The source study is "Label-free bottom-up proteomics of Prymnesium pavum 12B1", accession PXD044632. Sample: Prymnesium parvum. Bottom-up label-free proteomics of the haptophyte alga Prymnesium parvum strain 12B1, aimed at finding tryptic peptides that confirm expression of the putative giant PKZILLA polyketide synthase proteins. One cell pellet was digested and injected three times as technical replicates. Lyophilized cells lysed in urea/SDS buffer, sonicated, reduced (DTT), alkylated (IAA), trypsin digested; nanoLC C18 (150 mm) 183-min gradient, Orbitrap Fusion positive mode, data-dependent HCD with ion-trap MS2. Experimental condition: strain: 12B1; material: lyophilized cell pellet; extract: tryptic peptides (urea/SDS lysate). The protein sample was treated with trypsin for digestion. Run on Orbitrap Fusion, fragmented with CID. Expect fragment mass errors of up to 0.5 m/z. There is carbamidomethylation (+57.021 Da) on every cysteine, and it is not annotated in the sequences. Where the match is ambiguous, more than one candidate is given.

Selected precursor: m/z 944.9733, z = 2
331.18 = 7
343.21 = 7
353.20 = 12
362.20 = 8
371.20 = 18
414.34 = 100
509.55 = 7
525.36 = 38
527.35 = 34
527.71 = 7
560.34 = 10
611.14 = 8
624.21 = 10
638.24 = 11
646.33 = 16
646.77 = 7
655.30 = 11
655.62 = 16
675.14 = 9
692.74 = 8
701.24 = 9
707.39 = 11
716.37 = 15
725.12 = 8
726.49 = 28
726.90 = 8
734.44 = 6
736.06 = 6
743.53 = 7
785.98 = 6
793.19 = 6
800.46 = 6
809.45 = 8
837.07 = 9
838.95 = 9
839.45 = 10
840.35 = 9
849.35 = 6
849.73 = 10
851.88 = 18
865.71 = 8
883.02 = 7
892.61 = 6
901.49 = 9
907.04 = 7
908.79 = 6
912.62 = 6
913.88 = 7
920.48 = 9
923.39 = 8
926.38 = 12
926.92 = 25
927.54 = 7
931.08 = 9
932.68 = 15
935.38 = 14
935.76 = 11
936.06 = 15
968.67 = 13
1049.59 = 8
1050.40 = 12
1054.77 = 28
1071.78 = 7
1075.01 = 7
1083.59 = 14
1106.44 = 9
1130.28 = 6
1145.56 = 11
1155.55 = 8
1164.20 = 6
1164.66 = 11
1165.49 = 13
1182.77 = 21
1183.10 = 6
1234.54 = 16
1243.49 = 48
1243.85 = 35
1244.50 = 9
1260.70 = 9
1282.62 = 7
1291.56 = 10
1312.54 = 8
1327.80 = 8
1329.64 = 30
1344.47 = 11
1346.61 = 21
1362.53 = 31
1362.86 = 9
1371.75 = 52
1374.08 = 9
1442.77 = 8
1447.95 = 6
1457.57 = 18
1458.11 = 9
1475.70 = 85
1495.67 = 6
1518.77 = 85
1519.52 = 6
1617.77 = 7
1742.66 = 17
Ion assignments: 414.34 = y4, 527.35 = y5 +L, 655.30 = y6 +Q, 726.49 = y7 +A, 839.45 = y8 +L, 968.67 = y9 +E, 1083.59 = y10 +D, 1243.49 = y11 +C, 1371.75 = y12 +Q, 1518.77 = y13 +F, 1617.77 = y14 +V, 809.45 = y14++, 901.49 = y16++ +PS, 371.20 = b4, 646.33 = b6 +FQ, 1050.40 = b9 +CDE, 1234.54 = b11 +LA, 1362.53 = b12 +Q, 1475.70 = b13 +L, 800.46 = y14-H2O++, 892.61 = y16-H2O++, 353.20 = b4-H2O, 1145.56 = b10-H2O, 343.21 = a4, 936.06 = prec-H2O++
Top hit: SPSVFQCDELAQLPAVK
Conf.: confident, 99%
Monoisotopic mass: 1887.9400 Da | Matched intensity: 45% | Cleavages seen: 12 of 16 | Source protein: Eukaryotic translation initiation factor 3 subunit M (AB1Y20_004455, A0AB34IWK1) | Location: 242-258 | Protein's organism: Prymnesium parvum | Observed mass: 1887.932 Da